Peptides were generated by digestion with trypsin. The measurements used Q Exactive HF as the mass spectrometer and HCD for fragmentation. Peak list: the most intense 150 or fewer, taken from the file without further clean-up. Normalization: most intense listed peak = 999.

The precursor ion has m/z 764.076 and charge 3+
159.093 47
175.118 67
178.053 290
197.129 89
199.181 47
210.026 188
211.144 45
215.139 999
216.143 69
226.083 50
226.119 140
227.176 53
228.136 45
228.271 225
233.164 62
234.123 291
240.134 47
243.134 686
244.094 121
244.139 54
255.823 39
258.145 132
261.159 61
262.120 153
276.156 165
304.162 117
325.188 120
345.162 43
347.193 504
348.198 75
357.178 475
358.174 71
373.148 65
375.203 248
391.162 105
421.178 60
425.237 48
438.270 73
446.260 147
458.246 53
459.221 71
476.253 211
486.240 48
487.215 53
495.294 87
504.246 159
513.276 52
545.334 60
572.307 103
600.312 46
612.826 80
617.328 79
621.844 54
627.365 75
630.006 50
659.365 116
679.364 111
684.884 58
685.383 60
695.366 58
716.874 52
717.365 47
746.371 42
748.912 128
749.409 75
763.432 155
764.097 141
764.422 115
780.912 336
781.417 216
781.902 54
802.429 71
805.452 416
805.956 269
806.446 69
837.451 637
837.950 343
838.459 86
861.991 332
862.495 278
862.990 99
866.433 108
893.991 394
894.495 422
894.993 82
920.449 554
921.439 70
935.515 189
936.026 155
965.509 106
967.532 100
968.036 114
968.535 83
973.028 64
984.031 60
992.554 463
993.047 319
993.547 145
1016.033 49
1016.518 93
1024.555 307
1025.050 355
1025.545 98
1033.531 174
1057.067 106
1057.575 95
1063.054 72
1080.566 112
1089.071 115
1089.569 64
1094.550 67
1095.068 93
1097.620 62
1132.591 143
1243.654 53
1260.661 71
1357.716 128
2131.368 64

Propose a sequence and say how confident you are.
LENFLLQDRPVVSSM[Oxidation]VVAEK (0.99)

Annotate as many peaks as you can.
internal PV 197.129
internal LL-28 199.181
a(2) 215.139
a(2)+i 216.143
internal EN-18 226.083
internal LL 227.176
internal FL-28 233.164
internal NF-28 234.123
b(2) 243.134
internal EN 244.094
b(2)+i 244.139
y(2)-18 258.145
internal FL 261.159
internal NF 262.120
y(2) 276.156
y(3) 347.193
y(3)+i 348.198
b(3) 357.178
internal NFL 375.203
internal ENF 391.162
internal VSSM[Oxidation] 421.178
y(4) 446.260
a(4) 476.253
b(4)-18 486.240
b(4)-17 487.215
b(4) 504.246
internal LQDR 513.276
y(5) 545.334
y(11)-18(2+) 572.307
b(5)-17 600.312
b(5) 617.328
y(12)-64(2+) 627.365
y(12)(2+) 659.365
y(13)(2+) 716.874
y(14)-64(2+) 748.912
y(14)-64(2+)+i 749.409
y(14)(2+) 780.912
y(14)(2+)+i 781.417
y(8)-64 802.429
y(15)-64(2+) 805.452
y(15)-64(2+)+i 805.956
y(15)(2+) 837.451
y(15)(2+)+i 837.950
y(15)(2+)+2i 838.459
y(16)-64(2+) 861.991
y(16)-64(2+)+i 862.495
y(16)-64(2+)+2i 862.990
y(8) 866.433
y(16)(2+) 893.991
y(16)(2+)+i 894.495
y(16)(2+)+2i 894.993
y(9) 965.509
y(17)(2+) 967.532
y(17)(2+)+i 968.036
y(17)(2+)+2i 968.535
y(18)-64(2+) 992.554
y(18)-64(2+)+i 993.047
y(18)-64(2+)+2i 993.547
y(18)-17(2+) 1016.033
y(18)(2+) 1024.555
y(18)(2+)+i 1025.050
y(18)(2+)+2i 1025.545
y(19)-64(2+) 1057.067
y(19)-64(2+)+i 1057.575
y(19)-17(2+) 1080.566
y(19)(2+) 1089.071
y(19)(2+)+i 1089.569
y(11)-64 1097.620

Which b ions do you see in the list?
b2, b3, b4 and b5.

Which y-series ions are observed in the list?
y2, y3, y4, y5, y8, y9, y12, y13, y14, y15, y16, y17, y18 and y19.

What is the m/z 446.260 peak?
m/z 446.260 represents y(4), namely the last 4 residues (VAEK), charge 1+.

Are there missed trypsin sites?
None present.